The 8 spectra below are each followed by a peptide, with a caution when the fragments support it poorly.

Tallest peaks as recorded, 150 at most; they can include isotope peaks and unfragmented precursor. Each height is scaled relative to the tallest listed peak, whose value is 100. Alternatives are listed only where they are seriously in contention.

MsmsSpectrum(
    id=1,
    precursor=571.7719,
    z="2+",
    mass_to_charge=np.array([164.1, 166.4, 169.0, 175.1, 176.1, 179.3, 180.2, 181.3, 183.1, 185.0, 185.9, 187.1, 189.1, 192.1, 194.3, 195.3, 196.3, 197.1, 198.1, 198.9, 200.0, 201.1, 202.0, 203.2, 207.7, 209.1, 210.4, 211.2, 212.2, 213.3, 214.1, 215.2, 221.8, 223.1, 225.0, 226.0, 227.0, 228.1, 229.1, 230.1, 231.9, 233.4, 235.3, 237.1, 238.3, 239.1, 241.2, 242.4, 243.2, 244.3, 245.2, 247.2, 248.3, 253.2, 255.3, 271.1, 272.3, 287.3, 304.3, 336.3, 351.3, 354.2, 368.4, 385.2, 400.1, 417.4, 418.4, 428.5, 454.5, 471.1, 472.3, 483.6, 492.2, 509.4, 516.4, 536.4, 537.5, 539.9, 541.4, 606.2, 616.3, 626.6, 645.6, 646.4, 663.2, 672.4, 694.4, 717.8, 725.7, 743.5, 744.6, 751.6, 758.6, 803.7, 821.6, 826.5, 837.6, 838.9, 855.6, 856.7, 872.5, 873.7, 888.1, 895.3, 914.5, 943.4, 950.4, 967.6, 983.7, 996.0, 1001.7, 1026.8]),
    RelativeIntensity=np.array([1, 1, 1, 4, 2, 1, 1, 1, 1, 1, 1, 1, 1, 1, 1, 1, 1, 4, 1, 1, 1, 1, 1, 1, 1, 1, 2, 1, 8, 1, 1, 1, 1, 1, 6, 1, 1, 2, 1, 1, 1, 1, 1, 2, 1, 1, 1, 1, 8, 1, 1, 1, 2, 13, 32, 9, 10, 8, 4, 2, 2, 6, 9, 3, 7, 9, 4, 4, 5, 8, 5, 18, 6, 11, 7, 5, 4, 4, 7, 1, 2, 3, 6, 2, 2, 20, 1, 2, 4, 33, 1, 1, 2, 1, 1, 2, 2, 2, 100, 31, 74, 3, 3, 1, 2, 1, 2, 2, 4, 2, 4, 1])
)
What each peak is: 243.2 a2, 253.2 b2-18, 255.3 y4(2+), 271.1 b2, 509.4 y4, 616.3 b5-18, 672.4 y5, 743.5 y6, 744.6 y6 13C, 872.5 y7, 873.7 y7 13C, 1001.7 y8
Best match: (+42.01)-VEEAYNFTK
Match confidence: 85%
Also possible: none of these - 15%

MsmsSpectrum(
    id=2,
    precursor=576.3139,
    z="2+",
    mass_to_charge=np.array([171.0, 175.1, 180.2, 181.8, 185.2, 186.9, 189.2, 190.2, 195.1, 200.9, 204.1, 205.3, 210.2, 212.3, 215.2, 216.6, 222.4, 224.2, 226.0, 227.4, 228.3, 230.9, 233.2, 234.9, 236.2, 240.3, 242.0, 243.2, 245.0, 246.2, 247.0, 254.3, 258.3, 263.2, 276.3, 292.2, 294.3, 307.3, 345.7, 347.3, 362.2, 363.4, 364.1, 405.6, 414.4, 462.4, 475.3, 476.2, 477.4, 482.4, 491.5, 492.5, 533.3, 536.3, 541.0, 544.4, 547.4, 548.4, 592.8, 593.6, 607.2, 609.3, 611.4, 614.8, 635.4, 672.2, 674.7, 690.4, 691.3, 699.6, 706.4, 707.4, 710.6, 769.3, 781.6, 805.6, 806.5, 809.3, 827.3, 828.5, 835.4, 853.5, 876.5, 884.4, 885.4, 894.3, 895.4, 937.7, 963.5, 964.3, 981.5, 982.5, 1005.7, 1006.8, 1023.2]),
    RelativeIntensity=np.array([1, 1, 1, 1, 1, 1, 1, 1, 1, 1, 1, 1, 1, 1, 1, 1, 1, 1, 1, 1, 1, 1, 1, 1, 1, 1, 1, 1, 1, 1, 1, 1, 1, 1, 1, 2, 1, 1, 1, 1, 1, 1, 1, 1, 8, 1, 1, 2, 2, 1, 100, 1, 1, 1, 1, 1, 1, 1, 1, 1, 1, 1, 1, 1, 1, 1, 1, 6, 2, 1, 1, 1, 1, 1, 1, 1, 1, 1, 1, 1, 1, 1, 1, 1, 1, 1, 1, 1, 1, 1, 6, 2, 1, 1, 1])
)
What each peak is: 414.4 y7(2+), 491.5 y9(2+), 690.4 y6, 691.3 y6 13C, 981.5 y9, 982.5 y9 13C
Best match: AVPGHPFVAEK
Match confidence: 85%
Also possible: none of these - 15%

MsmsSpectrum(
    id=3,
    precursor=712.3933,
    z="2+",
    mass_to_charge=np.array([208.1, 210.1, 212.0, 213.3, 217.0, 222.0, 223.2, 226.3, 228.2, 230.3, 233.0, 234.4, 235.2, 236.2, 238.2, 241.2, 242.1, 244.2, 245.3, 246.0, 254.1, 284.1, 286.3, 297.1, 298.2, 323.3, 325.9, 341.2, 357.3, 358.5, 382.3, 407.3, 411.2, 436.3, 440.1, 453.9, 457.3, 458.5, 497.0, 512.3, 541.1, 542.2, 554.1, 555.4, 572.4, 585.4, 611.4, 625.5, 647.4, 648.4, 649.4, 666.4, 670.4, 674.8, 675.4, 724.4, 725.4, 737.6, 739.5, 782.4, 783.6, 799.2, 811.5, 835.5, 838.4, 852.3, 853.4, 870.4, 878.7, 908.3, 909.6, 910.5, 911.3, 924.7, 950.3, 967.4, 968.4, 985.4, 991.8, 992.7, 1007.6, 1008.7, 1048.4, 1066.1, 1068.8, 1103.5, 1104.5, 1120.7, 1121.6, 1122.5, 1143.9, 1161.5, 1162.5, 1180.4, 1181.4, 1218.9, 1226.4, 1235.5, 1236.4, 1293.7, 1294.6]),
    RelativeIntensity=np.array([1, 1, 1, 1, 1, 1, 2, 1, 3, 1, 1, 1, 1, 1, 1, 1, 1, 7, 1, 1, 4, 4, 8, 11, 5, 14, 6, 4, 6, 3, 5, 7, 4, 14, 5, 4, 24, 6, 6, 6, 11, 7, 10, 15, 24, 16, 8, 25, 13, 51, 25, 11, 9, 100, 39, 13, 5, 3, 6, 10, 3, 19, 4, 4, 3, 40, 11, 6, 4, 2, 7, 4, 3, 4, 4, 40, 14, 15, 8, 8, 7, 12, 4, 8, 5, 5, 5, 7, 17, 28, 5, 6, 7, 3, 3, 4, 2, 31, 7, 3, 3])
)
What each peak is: 411.2 a4, 440.1 y5-17, 457.3 y5, 458.5 y5 13C, 554.1 b5 or y6-18, 572.4 y6, 625.5 b6, 724.4 b7, 725.4 b7 13C, 782.4 y8-17, 799.2 y8, 835.5 b8-17, 852.3 b8, 853.4 b8 13C, 870.4 y9, 967.4 b9, 968.4 b9 13C, 985.4 y10, 1103.5 b11-18, 1121.6 b11, 1235.5 b12, 1236.4 b12 13C
Best match: VLLIDAVQDPGNLG
Match confidence: 99%
Also possible: none found

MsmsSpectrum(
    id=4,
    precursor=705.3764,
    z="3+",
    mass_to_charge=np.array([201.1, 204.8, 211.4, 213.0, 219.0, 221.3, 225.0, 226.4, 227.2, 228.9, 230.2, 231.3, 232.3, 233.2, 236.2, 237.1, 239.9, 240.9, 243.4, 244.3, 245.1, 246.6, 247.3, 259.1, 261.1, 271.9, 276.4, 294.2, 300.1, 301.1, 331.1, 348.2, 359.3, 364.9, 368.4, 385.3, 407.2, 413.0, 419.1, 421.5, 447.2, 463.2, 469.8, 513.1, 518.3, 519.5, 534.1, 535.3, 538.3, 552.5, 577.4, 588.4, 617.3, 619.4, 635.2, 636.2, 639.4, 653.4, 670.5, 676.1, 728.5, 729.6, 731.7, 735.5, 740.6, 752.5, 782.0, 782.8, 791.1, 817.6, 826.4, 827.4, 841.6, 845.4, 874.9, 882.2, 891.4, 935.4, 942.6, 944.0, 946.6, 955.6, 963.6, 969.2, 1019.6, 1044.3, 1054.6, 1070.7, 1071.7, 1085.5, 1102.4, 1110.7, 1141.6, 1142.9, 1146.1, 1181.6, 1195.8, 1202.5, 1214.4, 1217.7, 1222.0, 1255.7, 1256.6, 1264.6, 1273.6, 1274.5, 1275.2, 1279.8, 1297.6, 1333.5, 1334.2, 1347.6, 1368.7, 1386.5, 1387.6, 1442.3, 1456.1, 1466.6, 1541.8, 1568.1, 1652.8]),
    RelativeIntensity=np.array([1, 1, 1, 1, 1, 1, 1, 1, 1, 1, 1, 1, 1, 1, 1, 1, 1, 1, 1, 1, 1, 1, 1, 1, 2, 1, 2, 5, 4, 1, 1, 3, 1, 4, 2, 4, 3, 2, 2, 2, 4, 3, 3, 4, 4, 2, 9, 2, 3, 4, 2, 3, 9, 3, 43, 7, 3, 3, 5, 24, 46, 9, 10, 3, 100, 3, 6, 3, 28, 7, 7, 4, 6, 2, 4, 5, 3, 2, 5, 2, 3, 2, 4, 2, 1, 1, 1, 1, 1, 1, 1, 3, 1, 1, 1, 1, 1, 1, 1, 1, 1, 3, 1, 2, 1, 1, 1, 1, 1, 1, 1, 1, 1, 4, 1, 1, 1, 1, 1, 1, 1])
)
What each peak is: 261.1 y2, 348.2 y3, 364.9 y7(2+), 463.2 b4, 518.3 y5, 534.1 b5, 535.3 b5 13C, 617.3 b6-18, 635.2 b6, 636.2 b6 13C, 728.5 y7, 729.6 y7 13C, 731.7 y14-18(2+) or y14-17(2+), 740.6 y14(2+), 782.0 y15-18(2+), 791.1 y15(2+), 826.4 y16(2+), 841.6 y8, 845.4 b8, 874.9 b17-18(2+), 942.6 y9, 946.6 y18-18(2+), 1386.5 b13, 1387.6 b13 13C
Best match: GFEEATPIQAQTIPLGLSNK
Match confidence: 99%
Also possible: none found

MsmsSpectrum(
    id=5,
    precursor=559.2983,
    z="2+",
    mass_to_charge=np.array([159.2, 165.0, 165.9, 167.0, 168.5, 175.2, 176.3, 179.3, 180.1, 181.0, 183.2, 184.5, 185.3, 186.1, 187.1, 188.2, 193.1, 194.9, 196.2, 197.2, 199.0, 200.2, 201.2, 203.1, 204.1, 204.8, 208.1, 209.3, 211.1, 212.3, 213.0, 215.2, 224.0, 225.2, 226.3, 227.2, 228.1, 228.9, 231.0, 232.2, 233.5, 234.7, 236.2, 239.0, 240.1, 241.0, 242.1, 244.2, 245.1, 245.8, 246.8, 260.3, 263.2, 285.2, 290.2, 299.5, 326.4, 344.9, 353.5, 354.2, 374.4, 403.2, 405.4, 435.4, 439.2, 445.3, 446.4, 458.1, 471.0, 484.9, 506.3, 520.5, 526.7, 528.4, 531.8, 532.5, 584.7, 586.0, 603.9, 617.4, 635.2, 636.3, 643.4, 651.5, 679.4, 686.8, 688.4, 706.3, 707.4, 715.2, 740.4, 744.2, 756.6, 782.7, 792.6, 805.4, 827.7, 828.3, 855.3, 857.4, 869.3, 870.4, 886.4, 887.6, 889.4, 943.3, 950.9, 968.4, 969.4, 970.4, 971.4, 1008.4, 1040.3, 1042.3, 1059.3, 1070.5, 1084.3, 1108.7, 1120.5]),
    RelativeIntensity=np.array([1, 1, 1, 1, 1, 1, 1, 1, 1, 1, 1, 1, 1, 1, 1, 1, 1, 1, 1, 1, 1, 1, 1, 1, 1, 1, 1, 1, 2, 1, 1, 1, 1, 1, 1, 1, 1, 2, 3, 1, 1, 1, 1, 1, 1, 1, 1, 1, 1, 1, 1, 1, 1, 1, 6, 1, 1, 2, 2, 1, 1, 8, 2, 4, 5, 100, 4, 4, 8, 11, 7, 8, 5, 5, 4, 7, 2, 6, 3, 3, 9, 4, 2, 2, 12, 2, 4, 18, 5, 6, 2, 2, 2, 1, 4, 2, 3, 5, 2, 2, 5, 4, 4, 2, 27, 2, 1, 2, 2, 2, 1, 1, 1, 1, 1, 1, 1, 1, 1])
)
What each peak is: 228.9 b2, 290.2 y2, 403.2 y3, 439.2 b4, 445.3 y7(2+), 679.4 y5, 715.2 b6, 792.6 y6, 828.3 b7, 889.4 y7
Best match: (+27.99)-TVPLFELDR
Match confidence: 90%
Also possible: none found

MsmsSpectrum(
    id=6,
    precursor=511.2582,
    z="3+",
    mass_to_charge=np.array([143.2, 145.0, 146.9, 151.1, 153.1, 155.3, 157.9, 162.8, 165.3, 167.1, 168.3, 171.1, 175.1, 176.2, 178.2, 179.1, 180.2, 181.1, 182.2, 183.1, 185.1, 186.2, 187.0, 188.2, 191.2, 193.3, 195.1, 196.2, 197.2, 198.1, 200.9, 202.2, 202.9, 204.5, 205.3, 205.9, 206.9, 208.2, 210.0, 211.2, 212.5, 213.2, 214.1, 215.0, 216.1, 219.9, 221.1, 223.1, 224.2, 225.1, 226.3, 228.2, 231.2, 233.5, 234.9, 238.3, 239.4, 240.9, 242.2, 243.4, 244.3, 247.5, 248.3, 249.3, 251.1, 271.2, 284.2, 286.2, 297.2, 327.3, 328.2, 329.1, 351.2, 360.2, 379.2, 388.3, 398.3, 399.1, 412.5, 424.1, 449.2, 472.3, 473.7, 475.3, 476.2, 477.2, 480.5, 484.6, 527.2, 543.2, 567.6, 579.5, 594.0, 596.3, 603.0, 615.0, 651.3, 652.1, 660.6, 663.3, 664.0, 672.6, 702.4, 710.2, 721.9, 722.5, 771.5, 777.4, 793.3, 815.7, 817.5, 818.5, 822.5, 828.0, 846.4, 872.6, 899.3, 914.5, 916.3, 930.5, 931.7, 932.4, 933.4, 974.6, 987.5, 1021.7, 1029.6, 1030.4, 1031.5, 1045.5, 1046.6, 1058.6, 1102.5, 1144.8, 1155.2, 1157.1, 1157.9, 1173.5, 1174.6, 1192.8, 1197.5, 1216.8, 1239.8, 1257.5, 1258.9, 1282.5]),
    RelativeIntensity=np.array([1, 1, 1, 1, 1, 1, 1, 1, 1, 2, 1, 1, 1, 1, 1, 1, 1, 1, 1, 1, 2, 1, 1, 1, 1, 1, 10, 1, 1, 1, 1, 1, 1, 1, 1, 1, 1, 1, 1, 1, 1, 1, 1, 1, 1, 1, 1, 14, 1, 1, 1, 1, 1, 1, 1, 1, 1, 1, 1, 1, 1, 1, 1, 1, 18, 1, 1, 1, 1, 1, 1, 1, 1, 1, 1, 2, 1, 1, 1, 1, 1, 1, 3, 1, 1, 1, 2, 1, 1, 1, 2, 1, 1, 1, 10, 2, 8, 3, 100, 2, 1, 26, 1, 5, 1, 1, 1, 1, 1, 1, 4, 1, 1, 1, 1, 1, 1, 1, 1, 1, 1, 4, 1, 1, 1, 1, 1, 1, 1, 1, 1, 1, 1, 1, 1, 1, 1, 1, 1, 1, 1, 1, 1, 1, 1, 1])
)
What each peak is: 185.1 a2, 195.1 b2-18 or y3(2+), 473.7 y12(3+), 567.6 y9(2+), 603.0 y10(2+), 651.3 y11-18(2+), 660.6 y11(2+), 710.2 y12(2+)
Best match: (+42.01)-AVDAERETDDLKK
Match confidence: 40%
Also possible: none of these - 60%

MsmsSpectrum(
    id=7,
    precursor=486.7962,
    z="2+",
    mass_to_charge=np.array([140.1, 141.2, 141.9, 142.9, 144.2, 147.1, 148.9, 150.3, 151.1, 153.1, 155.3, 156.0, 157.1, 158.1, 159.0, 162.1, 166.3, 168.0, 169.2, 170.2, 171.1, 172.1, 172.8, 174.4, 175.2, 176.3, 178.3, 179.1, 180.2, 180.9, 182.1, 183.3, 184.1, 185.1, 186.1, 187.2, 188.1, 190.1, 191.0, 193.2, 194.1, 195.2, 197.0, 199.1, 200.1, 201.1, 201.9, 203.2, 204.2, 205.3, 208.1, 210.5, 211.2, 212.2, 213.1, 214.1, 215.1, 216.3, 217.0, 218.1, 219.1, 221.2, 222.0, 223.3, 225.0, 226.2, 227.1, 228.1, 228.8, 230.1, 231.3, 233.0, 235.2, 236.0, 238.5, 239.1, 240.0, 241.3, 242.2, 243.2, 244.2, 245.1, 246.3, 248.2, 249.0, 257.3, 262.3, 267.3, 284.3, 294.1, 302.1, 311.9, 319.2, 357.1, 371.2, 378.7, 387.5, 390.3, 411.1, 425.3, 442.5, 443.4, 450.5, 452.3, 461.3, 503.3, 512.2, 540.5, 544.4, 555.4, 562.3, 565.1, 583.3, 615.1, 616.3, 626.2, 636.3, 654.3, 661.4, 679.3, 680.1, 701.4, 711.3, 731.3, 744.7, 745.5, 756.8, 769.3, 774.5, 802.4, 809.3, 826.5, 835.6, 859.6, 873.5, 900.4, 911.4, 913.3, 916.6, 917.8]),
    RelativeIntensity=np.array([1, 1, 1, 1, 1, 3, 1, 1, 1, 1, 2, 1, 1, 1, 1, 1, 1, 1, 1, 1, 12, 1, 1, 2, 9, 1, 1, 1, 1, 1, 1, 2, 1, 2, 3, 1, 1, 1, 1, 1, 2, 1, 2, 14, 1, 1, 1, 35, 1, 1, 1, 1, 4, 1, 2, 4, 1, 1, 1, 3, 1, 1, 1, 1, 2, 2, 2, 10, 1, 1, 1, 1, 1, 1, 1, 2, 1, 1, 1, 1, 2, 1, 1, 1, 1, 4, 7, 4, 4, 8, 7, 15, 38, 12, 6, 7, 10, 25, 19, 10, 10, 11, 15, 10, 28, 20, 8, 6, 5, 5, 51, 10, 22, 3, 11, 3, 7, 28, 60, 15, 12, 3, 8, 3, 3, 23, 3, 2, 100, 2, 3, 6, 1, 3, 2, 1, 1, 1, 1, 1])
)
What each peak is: 171.1 a2, 175.2 y1, 199.1 b2, 262.3 y2, 284.3 a3, 294.1 b3-18, 302.1 y3-17, 319.2 y3, 390.3 y4, 461.3 y5, 512.2 b5, 544.4 y6-18, 555.4 a6, 562.3 y6, 583.3 b6, 654.3 b7, 661.4 y7, 711.3 b8, 774.5 y8
Best match: VVIVTAAGSR
Match confidence: 99%
Also possible: none found

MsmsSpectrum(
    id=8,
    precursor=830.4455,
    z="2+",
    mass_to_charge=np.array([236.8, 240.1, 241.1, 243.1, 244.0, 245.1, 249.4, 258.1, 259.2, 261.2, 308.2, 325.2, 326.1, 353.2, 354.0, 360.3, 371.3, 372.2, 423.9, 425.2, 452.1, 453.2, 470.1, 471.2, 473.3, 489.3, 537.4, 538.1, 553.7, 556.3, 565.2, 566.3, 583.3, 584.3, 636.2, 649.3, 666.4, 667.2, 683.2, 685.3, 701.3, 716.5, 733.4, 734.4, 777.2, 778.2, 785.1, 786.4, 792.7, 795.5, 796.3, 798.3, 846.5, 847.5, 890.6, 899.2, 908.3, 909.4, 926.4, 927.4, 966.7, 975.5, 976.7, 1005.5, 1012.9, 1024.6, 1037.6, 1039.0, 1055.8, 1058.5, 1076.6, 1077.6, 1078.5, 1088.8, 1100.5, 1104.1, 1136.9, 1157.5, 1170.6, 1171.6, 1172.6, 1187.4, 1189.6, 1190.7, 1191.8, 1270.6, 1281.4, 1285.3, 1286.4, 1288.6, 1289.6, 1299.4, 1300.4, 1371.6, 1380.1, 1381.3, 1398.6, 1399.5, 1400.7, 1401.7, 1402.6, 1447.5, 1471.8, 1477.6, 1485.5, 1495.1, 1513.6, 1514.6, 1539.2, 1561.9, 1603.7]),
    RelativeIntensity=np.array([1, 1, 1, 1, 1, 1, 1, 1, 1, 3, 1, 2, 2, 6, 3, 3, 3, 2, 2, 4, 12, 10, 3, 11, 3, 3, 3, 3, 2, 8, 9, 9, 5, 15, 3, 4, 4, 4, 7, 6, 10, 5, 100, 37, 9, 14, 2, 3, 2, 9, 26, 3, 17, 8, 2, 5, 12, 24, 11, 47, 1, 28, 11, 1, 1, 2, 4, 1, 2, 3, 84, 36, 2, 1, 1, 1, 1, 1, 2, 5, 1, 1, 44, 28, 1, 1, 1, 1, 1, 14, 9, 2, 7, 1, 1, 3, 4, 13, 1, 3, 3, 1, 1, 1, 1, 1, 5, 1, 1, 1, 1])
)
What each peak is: 261.2 y2, 360.3 y3, 423.9 y7(2+), 471.2 b4, 489.3 y4, 556.3 a5, 566.3 b5-18, 584.3 b5, 685.3 b6, 701.3 y12(2+), 733.4 y6, 734.4 y6 13C, 786.4 a7, 796.3 b7-18, 846.5 y7, 847.5 y7 13C, 909.4 b8-18, 927.4 b8, 975.5 y8, 976.7 y8 13C, 1058.5 y9-18, 1076.6 y9, 1077.6 y9 13C, 1189.6 y10, 1190.7 y10 13C, 1288.6 y11, 1289.6 y11 13C, 1401.7 y12, 1402.6 y12 13C
Best match: EQ(+0.98)IVITEIPFEVNK
Match confidence: 65%
Also possible: EQIVITEIPFEVNK isolated at M+1 - 30%
A deamidated peptide is hard to tell from a heavier isotope of the unmodified one.

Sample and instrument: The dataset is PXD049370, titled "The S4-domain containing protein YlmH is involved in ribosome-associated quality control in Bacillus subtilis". Derived from Bacillus subtilis subsp. subtilis str. 168. The enzyme used for digestion was trypsin. The instrument in this experiment was Q Exactive Plus. Expect fragment mass errors of up to 0.5 m/z.